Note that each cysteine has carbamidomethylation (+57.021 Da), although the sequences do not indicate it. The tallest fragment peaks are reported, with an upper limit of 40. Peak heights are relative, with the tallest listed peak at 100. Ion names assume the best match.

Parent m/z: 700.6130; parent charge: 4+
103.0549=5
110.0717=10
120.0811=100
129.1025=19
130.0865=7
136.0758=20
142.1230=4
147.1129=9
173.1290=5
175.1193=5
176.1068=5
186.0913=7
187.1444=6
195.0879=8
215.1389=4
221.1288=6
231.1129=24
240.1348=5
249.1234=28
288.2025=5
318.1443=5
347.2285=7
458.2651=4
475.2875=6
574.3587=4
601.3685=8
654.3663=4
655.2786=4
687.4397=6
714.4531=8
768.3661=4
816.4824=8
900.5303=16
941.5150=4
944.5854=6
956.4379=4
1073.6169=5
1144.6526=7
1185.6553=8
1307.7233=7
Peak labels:
110.0717  immonium H
120.0811  immonium F
129.1025  y1-H2O
130.0865  y1-NH3
136.0758  immonium Y
147.1129  y1
195.0879  GH internal
249.1234  a2
347.2285  y3
458.2651  y4-NH3
475.2875  y4
574.3587  y5
654.3663  y11++
687.4397  y6
816.4824  y7
944.5854  y8
1073.6169  y9
1144.6526  y10
1307.7233  y11
Candidates, best first: {"EFFTSIGHMTDLIYAEKELVQSLK": "very likely, 90%"}
Molecular formula: C128H199N29O39S; Monoisotopic mass: 2798.4201 Da; Taxon: Homo sapiens; Observed mass: 2798.423 Da; Order not fixed by the main ion series: E1-I13, S22-L23

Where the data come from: Sample organism: Homo sapiens. Experimental condition: material: primary fibroblasts; treatment: untreated control; extract: nuclear protein fraction; method: LC-MS/MS Q Exactive, data-dependent, label-free. Peptides were fragmented with HCD.